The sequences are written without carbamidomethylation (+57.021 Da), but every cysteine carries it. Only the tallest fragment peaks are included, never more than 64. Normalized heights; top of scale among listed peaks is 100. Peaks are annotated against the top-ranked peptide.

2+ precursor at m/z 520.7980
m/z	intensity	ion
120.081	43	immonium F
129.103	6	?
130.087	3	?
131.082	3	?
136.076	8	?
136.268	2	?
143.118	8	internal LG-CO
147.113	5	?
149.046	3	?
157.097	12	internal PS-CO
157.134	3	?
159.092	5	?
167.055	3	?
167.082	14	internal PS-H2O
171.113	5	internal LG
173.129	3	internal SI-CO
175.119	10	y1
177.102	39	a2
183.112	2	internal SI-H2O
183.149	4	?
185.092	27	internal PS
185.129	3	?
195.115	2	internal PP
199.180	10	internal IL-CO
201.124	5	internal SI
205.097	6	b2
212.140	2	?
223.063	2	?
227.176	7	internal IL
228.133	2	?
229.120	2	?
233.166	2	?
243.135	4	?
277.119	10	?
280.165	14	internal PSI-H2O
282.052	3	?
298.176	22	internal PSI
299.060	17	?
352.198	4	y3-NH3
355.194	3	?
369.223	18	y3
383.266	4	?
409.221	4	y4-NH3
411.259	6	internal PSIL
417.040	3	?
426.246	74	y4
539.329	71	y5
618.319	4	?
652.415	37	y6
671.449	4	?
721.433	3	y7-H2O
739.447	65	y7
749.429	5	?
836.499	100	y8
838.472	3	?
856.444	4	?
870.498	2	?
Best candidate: GFPSILGPPR - 99%
Calculated monoisotopic mass: 1039.5815 Da
Precursor error: -0.0 ppm
Share of listed intensity explained: 83%
Order not shown by the fragments: G1-F2

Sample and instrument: The sample material stems from Homo sapiens. The sample: material: laser-microdissected glomeruli (FFPE kidney biopsy). Peptides were generated by digestion with trypsin.